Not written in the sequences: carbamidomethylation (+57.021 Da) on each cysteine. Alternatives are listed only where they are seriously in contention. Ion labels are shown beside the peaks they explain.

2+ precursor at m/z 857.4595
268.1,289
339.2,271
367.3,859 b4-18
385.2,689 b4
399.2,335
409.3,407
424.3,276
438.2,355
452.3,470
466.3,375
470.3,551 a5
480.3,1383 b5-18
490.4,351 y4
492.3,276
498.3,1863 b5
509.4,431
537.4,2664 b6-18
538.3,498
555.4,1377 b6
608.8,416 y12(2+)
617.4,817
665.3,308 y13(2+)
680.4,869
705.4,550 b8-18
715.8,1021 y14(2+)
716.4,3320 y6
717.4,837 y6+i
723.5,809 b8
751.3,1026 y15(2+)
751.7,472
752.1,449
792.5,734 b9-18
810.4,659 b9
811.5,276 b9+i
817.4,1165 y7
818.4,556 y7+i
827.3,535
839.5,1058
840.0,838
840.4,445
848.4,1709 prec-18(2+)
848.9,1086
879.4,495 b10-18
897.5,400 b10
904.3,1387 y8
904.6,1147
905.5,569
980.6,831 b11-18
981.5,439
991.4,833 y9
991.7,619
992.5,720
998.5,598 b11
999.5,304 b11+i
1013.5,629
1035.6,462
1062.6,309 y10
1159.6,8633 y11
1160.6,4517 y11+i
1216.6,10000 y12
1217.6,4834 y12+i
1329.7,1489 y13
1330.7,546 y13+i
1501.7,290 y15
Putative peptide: IVATLGPASSTPEMLAR, confident, 99%
PTMs: none; Molecular formula: C74H128N20O24S; Monoisotopic mass: 1712.9131 Da; Cleavages seen: 11 of 16; Source protein: Pyruvate kinase (AB1Y20_019140, A0AB34JQV2); Residues: 71-87; Taxon: Prymnesium parvum; Order taken from the database: I1-V2, P12-E13, M14-R17

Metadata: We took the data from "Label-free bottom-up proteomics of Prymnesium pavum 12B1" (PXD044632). Taxonomy: Prymnesium parvum. Conditions of this sample: strain: 12B1; material: lyophilized cell pellet; extract: tryptic peptides (urea/SDS lysate). Proteolysis: trypsin. Spectra were acquired by CID fragmentation; the instrument was Orbitrap Fusion. Expect fragment mass errors of up to 0.5 m/z.